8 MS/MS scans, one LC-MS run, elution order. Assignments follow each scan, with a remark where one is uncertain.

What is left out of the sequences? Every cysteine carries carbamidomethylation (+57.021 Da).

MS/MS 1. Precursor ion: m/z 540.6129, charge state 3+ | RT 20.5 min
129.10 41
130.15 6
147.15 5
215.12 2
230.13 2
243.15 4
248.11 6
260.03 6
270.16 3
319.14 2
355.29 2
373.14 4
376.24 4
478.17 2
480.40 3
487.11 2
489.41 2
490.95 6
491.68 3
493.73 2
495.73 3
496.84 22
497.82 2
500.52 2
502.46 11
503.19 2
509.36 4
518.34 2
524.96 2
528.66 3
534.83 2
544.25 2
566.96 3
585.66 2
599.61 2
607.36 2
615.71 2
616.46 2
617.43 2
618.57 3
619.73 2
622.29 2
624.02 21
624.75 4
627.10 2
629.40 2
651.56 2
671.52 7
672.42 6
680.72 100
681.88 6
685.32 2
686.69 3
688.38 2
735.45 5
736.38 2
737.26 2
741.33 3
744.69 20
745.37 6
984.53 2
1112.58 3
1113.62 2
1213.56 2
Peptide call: MKLNEIRDNEGATK picked at isotope +1 - high, 90%
Calculated mass: 1617.8145 Da
Annotated peaks: {"y1-H2O": 129.10, "y1": 147.15, "y2-H2O": 230.13, "b2-NH3": 243.15, "y2": 248.11, "b2": 260.03, "b3": 373.14, "y4": 376.24, "y13^3+": 496.84, "y9^2+": 502.46, "y10^2+": 566.96, "b5": 616.46, "b10^2+": 622.29, "y11^2+": 624.02, "y12^2+": 680.72, "y13^2+": 744.69}

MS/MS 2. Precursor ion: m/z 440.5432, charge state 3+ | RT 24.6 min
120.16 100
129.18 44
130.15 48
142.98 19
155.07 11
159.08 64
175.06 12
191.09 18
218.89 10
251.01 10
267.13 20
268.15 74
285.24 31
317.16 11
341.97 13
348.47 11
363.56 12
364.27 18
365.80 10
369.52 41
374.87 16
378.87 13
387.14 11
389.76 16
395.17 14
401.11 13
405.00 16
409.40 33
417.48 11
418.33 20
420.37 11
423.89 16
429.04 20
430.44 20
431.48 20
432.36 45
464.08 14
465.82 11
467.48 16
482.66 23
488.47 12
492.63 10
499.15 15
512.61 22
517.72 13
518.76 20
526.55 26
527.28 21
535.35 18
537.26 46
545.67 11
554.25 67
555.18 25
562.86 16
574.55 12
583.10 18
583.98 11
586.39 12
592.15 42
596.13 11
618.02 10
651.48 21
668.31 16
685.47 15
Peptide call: none found

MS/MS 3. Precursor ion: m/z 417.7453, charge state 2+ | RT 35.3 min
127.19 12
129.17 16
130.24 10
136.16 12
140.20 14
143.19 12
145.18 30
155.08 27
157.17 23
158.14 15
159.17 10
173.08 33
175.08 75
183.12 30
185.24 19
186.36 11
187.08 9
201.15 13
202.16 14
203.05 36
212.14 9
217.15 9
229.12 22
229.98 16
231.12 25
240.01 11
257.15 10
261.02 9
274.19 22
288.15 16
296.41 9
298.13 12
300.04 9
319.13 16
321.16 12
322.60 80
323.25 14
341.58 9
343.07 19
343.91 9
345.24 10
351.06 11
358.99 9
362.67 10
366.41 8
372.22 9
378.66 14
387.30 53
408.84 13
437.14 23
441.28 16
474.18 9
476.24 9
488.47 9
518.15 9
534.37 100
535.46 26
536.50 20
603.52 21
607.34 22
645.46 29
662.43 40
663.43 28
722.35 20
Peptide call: ATQFLVR - high, 90%
Calculated mass: 833.4759 Da
Annotated peaks: {"a2": 145.18, "b2-H2O": 155.08, "b2": 173.08, "y1": 175.08, "y2-NH3": 257.15, "y2": 274.19, "y3": 387.30, "precursor-H2O^2+": 408.84, "y4": 534.37, "y4 13C": 535.46, "y5": 662.43}

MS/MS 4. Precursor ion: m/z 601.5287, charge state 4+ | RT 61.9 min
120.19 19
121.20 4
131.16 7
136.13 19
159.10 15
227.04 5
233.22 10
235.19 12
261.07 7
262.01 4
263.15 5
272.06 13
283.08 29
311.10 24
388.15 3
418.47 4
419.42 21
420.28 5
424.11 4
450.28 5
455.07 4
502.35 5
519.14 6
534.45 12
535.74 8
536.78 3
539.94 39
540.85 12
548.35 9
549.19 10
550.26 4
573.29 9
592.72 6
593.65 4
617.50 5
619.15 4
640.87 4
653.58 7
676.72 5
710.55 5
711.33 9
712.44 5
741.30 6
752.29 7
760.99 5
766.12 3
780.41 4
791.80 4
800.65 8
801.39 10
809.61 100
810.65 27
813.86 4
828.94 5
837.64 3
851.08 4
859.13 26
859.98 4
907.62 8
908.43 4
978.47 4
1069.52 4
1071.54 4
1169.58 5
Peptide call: no confident match

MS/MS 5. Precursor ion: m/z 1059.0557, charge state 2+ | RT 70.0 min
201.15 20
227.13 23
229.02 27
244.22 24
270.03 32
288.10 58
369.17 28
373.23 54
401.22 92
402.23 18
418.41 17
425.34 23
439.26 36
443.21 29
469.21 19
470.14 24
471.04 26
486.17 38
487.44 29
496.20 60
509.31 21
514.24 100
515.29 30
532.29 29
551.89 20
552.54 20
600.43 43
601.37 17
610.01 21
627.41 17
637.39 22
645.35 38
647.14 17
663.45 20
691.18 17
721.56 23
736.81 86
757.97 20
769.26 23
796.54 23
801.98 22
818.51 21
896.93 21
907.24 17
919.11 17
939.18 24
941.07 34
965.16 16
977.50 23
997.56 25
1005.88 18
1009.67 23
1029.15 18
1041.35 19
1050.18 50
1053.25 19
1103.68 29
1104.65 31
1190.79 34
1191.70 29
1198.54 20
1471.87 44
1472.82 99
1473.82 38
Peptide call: no reliable match

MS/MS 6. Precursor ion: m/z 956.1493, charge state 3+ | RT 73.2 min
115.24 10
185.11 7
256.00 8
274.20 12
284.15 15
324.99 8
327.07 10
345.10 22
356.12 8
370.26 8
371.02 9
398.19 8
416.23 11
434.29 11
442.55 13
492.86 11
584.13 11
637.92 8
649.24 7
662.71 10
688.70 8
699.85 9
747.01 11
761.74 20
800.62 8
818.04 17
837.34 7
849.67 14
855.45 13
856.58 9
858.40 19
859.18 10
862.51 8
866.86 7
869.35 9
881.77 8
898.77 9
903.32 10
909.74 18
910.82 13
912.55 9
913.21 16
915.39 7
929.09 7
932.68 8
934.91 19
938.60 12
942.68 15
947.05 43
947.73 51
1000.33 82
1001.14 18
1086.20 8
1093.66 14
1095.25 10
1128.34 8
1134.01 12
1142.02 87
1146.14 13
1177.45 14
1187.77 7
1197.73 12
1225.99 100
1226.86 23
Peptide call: unidentified

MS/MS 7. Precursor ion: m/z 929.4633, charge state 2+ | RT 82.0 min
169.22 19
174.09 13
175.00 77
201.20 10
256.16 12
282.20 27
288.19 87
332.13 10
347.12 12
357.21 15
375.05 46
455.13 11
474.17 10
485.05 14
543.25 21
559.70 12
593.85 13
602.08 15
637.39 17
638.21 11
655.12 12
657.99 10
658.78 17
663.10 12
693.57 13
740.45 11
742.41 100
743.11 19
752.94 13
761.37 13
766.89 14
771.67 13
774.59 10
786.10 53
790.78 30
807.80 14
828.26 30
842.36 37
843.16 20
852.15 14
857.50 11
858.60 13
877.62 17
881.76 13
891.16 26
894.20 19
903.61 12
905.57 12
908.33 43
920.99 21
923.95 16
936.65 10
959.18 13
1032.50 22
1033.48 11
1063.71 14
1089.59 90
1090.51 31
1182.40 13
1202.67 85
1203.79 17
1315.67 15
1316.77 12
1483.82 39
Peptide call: no reliable match

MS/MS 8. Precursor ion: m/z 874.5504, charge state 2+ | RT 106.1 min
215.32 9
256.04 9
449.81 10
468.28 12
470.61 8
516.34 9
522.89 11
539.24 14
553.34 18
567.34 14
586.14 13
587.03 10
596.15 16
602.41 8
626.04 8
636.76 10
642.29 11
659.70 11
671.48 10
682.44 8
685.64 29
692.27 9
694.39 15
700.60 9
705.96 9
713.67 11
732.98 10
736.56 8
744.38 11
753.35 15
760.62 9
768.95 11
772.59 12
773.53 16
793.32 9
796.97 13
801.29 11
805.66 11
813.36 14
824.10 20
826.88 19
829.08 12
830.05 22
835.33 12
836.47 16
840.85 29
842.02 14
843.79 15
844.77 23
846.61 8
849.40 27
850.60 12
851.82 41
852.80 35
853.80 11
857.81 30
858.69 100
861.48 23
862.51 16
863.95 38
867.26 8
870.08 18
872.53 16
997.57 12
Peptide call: not identified

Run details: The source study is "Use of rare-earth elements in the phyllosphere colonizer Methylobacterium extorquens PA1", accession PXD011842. This one is from Methylorubrum extorquens PA1. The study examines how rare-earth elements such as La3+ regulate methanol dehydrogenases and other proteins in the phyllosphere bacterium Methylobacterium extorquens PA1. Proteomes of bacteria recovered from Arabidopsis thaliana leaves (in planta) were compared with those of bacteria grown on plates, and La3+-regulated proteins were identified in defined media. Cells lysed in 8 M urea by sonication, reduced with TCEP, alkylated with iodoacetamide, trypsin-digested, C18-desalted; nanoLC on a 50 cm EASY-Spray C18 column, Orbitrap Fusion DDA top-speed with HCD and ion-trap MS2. Sample details: strain: PA1; material: bacterial cells; setting: in planta (Arabidopsis thaliana phyllosphere). Protease used: trypsin. Mass spectrometer Orbitrap Fusion, fragmentation HCD. Fragments were measured at unit resolution, so match them within 0.5 m/z.